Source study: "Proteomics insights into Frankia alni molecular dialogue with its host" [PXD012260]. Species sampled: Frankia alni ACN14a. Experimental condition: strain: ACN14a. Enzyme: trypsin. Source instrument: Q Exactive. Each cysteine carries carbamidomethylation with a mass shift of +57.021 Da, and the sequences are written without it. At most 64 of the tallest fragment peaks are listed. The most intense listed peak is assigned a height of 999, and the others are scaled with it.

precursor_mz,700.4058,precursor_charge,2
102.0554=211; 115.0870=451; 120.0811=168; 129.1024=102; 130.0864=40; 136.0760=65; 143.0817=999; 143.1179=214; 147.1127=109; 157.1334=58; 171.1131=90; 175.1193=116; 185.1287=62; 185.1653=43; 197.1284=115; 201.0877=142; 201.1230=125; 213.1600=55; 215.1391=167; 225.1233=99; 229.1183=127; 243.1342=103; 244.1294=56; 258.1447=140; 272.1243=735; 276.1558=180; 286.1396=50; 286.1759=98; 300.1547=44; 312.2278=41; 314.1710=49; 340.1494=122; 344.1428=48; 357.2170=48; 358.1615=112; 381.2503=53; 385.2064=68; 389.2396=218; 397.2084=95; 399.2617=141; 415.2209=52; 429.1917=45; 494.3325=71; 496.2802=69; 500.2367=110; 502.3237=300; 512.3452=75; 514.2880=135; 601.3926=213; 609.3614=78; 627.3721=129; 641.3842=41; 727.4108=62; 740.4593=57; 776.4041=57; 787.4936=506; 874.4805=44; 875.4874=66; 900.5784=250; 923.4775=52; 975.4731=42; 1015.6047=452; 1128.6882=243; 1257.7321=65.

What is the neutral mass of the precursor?
Mass (neutral) 1398.797 Da, computed as (m/z − 1.00728) × 2.

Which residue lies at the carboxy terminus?
K (lysine).

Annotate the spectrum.
102.0554 imm. E | 115.0870 a2 | 129.1024 y1-H2O | 130.0864 y1-NH3 | 143.0817 b2 | 147.1127 y1 | 185.1653 int(VL-CO) | 201.0877 int(AE) | 201.1230 int(LS) | 213.1600 int(VL) | 215.1391 int(EL-CO) | 225.1233 int(EL-H2O) | 229.1183 int(LD) | 243.1342 int(EL) | 244.1294 a3 | 258.1447 y2-H2O | 272.1243 b3 | 276.1558 y2 | 286.1759 int(SVV) | 312.2278 int(VVL) | 314.1710 int(AEL) | 340.1494 int(ELD-H2O) | 358.1615 int(ELD) | 385.2064 b4 | 389.2396 y3 | 399.2617 int(LSVV) | 415.2209 int(DLSV) | 500.2367 b5 | 502.3237 y4 | 601.3926 y5 | 787.4936 y7 | 900.5784 y8 | 1015.6047 y9 | 1128.6882 y10 | 1257.7321 y11

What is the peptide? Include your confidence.
AAELDLSVVLIEK (99%)

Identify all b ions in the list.
b2, b3, b4 and b5.

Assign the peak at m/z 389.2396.
The peak at m/z 389.2396 is y3: the last 3 residues (IEK), charge 1+.

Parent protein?
Dihydrolipoyl dehydrogenase (lpdA, Q0RFF4), residues 27 to 39.

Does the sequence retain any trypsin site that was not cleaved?
No site was missed.